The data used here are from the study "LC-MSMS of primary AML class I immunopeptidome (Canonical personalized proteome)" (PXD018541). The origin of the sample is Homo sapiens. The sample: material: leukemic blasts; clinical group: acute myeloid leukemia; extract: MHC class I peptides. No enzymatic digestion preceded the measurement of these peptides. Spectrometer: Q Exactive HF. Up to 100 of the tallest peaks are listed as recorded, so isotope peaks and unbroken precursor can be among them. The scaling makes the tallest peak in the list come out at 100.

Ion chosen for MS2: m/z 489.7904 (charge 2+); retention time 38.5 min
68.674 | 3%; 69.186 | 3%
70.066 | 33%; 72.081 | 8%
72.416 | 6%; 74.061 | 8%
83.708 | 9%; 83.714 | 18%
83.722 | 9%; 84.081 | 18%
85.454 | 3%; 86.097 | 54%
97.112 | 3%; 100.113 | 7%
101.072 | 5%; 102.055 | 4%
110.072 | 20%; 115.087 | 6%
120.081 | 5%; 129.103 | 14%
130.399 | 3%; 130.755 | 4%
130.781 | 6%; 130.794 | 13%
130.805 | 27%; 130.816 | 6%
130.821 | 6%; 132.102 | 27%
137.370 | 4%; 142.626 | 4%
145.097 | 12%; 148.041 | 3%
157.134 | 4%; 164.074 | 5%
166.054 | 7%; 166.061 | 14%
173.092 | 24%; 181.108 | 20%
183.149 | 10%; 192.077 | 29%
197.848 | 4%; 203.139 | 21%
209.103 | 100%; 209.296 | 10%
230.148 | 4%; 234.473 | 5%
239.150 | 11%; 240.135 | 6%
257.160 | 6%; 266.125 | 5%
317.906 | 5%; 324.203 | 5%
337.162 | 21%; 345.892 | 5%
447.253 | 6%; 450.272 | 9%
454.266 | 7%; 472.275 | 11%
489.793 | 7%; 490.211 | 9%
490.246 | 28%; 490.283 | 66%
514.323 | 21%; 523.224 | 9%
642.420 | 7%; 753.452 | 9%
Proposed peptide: AHQKPITAL 99%
Molecular formula: C44H75N13O12
Theoretical neutral mass: 977.5658 Da
Matched intensity: 48%
Protein: Sterol regulatory element-binding protein cleavage-activating protein (SCAP, Q12770)
Location: 1077-1085
Species: Homo sapiens
Observed mass: 977.566 Da
Order taken from the database: A1-H2, P5-T7
Interpreted peaks:
y1 132.102
y2 203.139
y5 514.323
y6 642.420
b2 209.103
b3 337.162
y7-NH3 753.452
a2 181.108
parent++ 489.793
internal-TA-CO 145.097
internal-TA 173.092
internal-QK 257.160
internal-HQ 266.125
Imm-P 70.066
Imm-T 74.061
Imm-K-NH3 84.081
Imm-L/I 86.097
Imm-Q 101.072
Imm-H 110.072